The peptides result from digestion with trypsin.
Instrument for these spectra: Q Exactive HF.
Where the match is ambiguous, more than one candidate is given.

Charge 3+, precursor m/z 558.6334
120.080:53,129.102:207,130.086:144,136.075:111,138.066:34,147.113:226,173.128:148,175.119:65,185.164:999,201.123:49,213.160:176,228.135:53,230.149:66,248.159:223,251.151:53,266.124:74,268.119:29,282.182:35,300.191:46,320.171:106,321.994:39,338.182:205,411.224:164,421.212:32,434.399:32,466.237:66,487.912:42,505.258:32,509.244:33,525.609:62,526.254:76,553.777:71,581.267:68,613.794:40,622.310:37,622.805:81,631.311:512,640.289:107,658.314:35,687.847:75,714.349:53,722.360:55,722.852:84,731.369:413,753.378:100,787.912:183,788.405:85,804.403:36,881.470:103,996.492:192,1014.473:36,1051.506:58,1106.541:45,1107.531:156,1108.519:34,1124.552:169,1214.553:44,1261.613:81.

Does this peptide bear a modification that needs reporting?
Nope.

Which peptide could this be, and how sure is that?
VISIHQDKLNDYTK
Est. probability: 99%
Close rivals: n/a

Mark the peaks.
y1-H2O = 129.102, y1-NH3 = 130.086, imm(Y) = 136.075, y1 = 147.113, internal-IS-CO = 173.128, a2 = 185.164, internal-IS = 201.123, b2 = 213.160, internal-LN = 228.135, y2-H2O = 230.149, y2 = 248.159, internal-IH = 251.151, internal-HQ = 266.124, b3-H2O = 282.182, b3 = 300.191, internal-SIH-H2O = 320.171, internal-SIH = 338.182, y3 = 411.224, internal-SIHQ = 466.237, y12^3+ = 487.912, internal-HQDK = 509.244, y13^3+ = 525.609, y4 = 526.254, y9-H2O^2+ = 553.777, y10-H2O^2+ = 622.310, y10-NH3^2+ = 622.805, y10^2+ = 631.311, y5 = 640.289, y11^2+ = 687.847, y12-H2O^2+ = 722.360, y12-NH3^2+ = 722.852, y12^2+ = 731.369, y6 = 753.378, y13^2+ = 787.912, y7 = 881.470, y8 = 996.492, y9-H2O = 1106.541, y9-NH3 = 1107.531, y9 = 1124.552, y10 = 1261.613